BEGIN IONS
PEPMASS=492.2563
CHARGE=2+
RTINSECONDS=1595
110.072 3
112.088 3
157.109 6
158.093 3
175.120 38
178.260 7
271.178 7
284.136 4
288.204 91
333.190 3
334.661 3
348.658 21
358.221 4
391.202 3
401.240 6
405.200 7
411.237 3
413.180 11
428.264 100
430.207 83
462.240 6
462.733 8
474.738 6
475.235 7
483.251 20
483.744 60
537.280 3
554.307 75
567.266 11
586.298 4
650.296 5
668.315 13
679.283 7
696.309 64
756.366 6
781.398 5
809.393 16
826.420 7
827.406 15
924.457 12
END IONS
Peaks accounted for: 110.07 [imm. H]; 112.09 [imm. R-NH3]; 157.11 [y1-H2O]; 158.09 [y1-NH3]; 175.12 [y1]; 271.18 [y2-NH3]; 284.14 [b5 2+]; 288.20 [y2]; 348.66 [b6 2+]; 405.20 [b7 2+]; 413.18 [b4-NH3]; 430.21 [b4]; 483.25 [p-H2O 2+]; 483.74 [p-NH3 2+]; 537.28 [y4-NH3]; 554.31 [y4]; 567.27 [b5]; 668.32 [a6]; 679.28 [b6-NH3]; 696.31 [b6]; 756.37 [y6]; 781.40 [a7]; 809.39 [b7]; 827.41 [y7]
Top candidate: RASDHEIR (99%)
Modified residues: none
Calculated monoisotopic mass: 982.4944 Da
Mass error: +3.7 ppm
Explained intensity: 76%
Cleavages seen: 6 of 7
Protein: Blue-light-activated histidine kinase (cheRf, Q2JZL7)
Stretches of unproven order: S3-D4

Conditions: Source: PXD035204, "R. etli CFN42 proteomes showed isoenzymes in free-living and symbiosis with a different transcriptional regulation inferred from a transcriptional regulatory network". organism=Rhizobium etli CFN 42. The digesting enzyme was trypsin. The fragmentation method was HCD, and the measurements were made on LTQ.